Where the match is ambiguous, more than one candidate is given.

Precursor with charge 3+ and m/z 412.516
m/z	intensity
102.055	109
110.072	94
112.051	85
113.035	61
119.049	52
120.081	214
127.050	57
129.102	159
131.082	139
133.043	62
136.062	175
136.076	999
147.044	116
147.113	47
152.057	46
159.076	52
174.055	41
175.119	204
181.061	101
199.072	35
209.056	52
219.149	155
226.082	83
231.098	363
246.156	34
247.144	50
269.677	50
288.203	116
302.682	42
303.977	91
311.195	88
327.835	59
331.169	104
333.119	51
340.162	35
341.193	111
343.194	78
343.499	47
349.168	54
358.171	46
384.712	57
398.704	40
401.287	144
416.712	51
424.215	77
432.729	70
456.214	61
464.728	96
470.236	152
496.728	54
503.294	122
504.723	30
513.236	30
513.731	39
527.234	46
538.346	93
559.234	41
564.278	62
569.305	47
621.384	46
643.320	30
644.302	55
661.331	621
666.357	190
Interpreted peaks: y1 (175.12), y2 (288.20), y3 (401.29), y4 (538.35), y4++ (269.68), y5++ (343.19), y6++ (416.71), y7++ (496.73), y5-CH4SO (621.38), y5-CH4SO++ (311.20), y6-CH4SO++ (384.71), y7-CH4SO++ (464.73), b2-H2O (226.08), a1 (102.06), imm. H (110.07), imm. C(cam) (133.04)
Candidate: ENC[+57.0215]M[+15.9949]M[+15.9949]HLLR 0.99
PTMs: carbamidomethylation on C3, oxidation on M4 and oxidation on M5 | Intensity explained: 21% | Protein's organism: Mus musculus | Neutral mass: 1234.526 Da

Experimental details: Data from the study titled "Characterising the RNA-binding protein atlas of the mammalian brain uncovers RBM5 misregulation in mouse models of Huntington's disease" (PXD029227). The sample was obtained from Mus musculus. Conditions of this sample: material: brain hemisphere dissociated cells; genotype: wild type (R6/2 littermate); treatment: not cross-linked; extract: oligo(dT) pull-down of RNA-bound peptides; method: Q Exactive HF, C18 nanoLC, DDA. Enzymatic digestion was performed using trypsin. The method of fragmentation was HCD.